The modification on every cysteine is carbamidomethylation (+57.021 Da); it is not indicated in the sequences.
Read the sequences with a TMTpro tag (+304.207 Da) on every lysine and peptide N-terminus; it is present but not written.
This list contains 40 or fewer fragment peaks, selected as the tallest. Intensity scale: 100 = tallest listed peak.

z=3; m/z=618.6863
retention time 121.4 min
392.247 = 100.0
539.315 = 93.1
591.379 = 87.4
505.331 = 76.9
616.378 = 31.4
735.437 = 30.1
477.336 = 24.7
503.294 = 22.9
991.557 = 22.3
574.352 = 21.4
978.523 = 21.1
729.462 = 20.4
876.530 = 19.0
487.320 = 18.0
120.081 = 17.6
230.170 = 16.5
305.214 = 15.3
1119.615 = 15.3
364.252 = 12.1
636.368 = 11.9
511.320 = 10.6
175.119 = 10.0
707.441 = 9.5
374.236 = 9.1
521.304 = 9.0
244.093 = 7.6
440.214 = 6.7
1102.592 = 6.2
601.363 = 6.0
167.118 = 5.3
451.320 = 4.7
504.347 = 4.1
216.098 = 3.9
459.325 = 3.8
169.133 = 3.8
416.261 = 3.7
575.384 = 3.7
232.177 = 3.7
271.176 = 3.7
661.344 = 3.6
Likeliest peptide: SFPVQDFLLSQLR
Match confidence: 0.99
Chemical formula: C80[13C]7H137N19[15N]2O23
Organism: Mus musculus
Neutral mass: 1853.037 Da
Interpreted peaks: 120.08 immonium F, 175.12 y1, 216.10 int SQ, 244.09 int QD, 271.18 y2-NH3, 305.21 intact tag, 364.25 a1, 392.25 b1, 416.26 y3, 440.21 int PVQD, 503.29 y4, 511.32 a2, 521.30 b2-H2O, 539.32 b2, 616.38 y5, 636.37 b3, 707.44 a4, 729.46 y6, 735.44 b4, 876.53 y7, 978.52 b6, 991.56 y8, 1102.59 y9-NH3, 1119.62 y9

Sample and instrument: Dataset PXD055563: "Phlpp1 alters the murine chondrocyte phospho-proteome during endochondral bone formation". The origin of the sample is Mus musculus. The sample: material: chondrocytes; extract: total protein (unenriched); fraction: 08. The protease here was trypsin. Note that the instrument was Orbitrap Fusion Lumos.